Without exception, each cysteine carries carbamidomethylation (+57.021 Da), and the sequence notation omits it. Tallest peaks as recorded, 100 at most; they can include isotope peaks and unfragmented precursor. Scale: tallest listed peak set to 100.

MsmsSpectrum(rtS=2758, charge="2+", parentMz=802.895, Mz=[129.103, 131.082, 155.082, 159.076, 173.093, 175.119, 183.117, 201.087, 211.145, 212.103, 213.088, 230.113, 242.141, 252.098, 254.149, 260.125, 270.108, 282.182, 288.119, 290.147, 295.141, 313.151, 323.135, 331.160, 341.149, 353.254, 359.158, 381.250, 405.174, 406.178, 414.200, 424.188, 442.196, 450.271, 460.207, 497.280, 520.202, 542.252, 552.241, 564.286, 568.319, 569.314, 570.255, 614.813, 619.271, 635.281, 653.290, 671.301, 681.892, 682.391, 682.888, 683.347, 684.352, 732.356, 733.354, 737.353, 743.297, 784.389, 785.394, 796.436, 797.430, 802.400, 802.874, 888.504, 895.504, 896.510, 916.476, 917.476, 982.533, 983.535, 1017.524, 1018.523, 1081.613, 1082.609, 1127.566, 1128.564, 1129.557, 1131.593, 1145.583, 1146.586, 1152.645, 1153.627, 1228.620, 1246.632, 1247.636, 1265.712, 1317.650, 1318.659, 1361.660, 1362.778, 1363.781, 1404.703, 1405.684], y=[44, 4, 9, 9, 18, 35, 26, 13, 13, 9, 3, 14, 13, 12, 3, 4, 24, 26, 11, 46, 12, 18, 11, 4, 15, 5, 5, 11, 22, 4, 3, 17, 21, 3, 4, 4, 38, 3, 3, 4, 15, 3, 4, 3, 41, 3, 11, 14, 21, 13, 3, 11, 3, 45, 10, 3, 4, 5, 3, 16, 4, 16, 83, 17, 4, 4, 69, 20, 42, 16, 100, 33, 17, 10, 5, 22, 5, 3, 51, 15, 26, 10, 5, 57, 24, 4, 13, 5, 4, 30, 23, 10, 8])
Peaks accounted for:
ion	m/z
y1 +R	175.119
y2 +D	290.147
y3 +D	405.174
y4 +D	520.202
y5 +V	619.271
y6 +L	732.356
y8 +IA	916.476
y9 +T	1017.524
y10 +Q	1145.583
y11 +T	1246.632
y13 +SA	1404.703
b2 +EA	201.087
b3 +S	288.119
b4 +A	359.158
b5 +T	460.207
y10-H2O	1127.566
y10-NH3	1128.564
y10-H2O(2+)	564.286
y11-H2O	1228.620
y11-H2O(2+)	614.813
b3-H2O	270.108
b4-H2O	341.149
b5-H2O	442.196
b6-H2O	570.255
b7-H2O	671.301
b8-H2O	784.389
a2	173.093
a3	260.125
a4	331.160
int AS-CO	131.082
int AS	159.076
int TQ-H2O	212.103
int TQ	230.113
y3 iso1	406.178
y6 iso1	733.354
b8-H2O iso1	785.394
y8 iso1	917.476
y9 iso1	1018.523
y10 iso1	1146.586
y11 iso1	1247.636
Proposed sequence: EASATQTIALVDDDR
Assignment confidence: 99%
Mods: none
Cleavages seen: 12 of 14
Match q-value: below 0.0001
Protein match: Flagellar transcriptional regulator FtcR (bvrR, Q57AG9)
Location: 3-17
Taxon: Brucella abortus
Precursor neutral mass: 1603.775 Da
Order taken from the database: E1-A2, I8-A9
Probably mixed in: LKPLAVSVLDAGGHVK (2+), giving y6 568.319, y7 683.347, y8 796.436, y9 895.504, y10 982.533, y12 1152.645, y14 1362.778

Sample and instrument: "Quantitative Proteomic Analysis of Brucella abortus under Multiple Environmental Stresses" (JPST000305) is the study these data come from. The sample under study is from Brucella abortus. Recorded for this sample: strain: 104-M; material: cells. Proteins were subjected to digestion with trypsin. The instrument was Q Exactive.